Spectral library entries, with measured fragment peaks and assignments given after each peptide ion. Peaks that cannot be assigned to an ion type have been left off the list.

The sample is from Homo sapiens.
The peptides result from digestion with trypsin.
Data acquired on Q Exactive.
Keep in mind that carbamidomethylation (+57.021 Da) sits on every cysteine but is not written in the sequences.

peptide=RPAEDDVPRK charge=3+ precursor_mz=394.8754
783.357 → 0.03 (b7)
729.383 → 0.03 (y6)
684.290 → 0.78 (b6)
667.268 → 0.02 (b6-NH3)
666.279 → 0.06 (b6-H2O)
614.358 → 0.04 (y5)
569.263 → 0.16 (b5)
519.259 → 0.01 (b9++ M+1)
518.759 → 0.01 (b9++)
513.761 → 0.03 (y9++)
509.748 → 0.02 (b9-H2O++)
499.332 → 0.07 (y4)
459.172 → 0.03 (internal EDDV)
454.238 → 0.11 (b4)
431.138 → 0.01 (internal AEDD)
426.242 → 0.02 (a4)
400.264 → 1.00 (y3)
388.875 → 0.06 (precursor-H2O+++)
383.237 → 0.03 (y3-NH3)
382.254 → 0.02 (y3-H2O)
365.195 → 0.06 (y6++)
342.649 → 0.07 (b6++)
333.644 → 0.02 (b6-H2O++)
325.196 → 0.12 (b3)
307.683 → 0.11 (y5++)
303.210 → 0.02 (y2)
285.136 → 0.03 (b5++)
254.159 → 0.15 (b2)
250.170 → 0.49 (y4++)
231.060 → 0.04 (internal DD)
227.623 → 0.02 (b4++)
215.100 → 0.01 (internal DV)
201.085 → 0.02 (internal AE)
200.635 → 0.17 (y3++)
187.107 → 0.07 (internal DV-CO)
147.112 → 0.03 (y1)
130.085 → 0.02 (y1-NH3)
129.101 → 0.06 (y1-H2O)
112.087 → 0.02 (immonium R-NH3)
102.055 → 0.08 (immonium E)
88.039 → 0.13 (immonium D)
84.081 → 0.07 (immonium K-NH3)
84.044 → 0.03 (immonium E-H2O)
How sure: 99%